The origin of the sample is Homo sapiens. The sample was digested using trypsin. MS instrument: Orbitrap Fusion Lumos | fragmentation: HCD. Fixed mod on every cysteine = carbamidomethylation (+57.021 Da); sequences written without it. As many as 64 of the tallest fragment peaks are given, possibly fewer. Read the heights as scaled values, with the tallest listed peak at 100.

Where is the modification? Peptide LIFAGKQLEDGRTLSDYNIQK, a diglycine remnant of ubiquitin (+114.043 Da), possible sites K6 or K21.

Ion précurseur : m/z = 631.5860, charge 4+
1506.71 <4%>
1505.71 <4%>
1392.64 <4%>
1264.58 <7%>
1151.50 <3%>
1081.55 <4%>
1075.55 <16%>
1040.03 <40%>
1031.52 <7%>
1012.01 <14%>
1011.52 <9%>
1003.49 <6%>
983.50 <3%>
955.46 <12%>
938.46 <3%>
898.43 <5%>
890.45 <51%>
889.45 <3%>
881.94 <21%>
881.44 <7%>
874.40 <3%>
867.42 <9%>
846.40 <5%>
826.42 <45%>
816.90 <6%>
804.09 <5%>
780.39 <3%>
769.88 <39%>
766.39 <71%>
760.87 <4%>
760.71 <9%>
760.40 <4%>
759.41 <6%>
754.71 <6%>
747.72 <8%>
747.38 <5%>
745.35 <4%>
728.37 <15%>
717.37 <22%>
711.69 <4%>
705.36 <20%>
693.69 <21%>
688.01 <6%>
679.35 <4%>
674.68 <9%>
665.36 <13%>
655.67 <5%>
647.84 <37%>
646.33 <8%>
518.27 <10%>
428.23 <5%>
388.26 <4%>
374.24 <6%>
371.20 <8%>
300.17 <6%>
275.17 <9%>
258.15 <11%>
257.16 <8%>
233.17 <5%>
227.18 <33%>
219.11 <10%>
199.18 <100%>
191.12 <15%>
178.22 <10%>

Looking at y13++ at 769.88, y14++ at 826.42 and y15++ at 890.45, the match is with K6, not with K21. The site turns out to be K6: LIFAGK[GG]QLEDGRTLSDYNIQK.

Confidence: very strong, 99%
Marked peaks: 191.12 int FA-CO, 199.18 a2, 219.11 int FA, 227.18 b2, 257.16 y2-H2O, 258.15 y2-NH3, 275.17 y2, 300.17 int GK[GG], 371.20 int K[GG]Q, 374.24 b3, 388.26 y3, 428.23 int GK[GG]Q, 518.27 int FAGK[GG], 647.84 y11++, 665.36 y5, 674.68 b17+++, 693.69 y17+++, 705.36 y12++, 717.37 y18+++, 760.87 y13-H2O++, 766.39 y19+++, 769.88 y13++, 780.39 y6, 804.09 y20+++, 826.42 y14++, 867.42 y7, 881.44 y15-H2O++, 881.94 y15-NH3++, 890.45 y15++, 1011.52 b17++, 1012.01 b17++ isotope, 1031.52 y17-NH3++, 1040.03 y17++, 1075.55 y18++, 1081.55 y9